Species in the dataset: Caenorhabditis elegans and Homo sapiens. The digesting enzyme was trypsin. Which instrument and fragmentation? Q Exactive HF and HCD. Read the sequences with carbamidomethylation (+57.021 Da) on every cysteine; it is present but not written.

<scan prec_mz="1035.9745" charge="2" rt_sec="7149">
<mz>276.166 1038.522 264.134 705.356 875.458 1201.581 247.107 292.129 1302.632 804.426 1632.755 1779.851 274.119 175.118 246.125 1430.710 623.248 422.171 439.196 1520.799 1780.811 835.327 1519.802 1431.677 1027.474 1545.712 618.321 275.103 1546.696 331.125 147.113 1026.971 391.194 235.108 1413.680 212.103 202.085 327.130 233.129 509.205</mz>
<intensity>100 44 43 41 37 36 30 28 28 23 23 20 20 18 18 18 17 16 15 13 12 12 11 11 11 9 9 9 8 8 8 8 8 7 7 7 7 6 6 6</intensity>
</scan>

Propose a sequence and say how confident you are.
QYFSDQTYYAVSNLDTR
How sure: high

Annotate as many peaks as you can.
175.118 y1, 276.166 y2, 391.194 y3, 618.321 y5, 705.356 y6, 804.426 y7, 875.458 y8, 1038.522 y9, 1201.581 y10, 1302.632 y11, 1430.710 y12, 1545.712 y13, 1632.755 y14, 1779.851 y15, 292.129 b2, 439.196 b3, 1413.680 y12-NH3, 274.119 b2-H2O, 275.103 b2-NH3, 422.171 b3-NH3, 509.205 b4-NH3, 623.248 b5-H2O, 264.134 a2, 1026.971 precursor-H2O++, 1027.474 precursor-NH3++, 235.108 FS internal, 331.125 SDQ internal

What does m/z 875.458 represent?
The identity of the m/z 875.458 peak is y8: the last 8 residues (AVSNLDTR), charge 1+.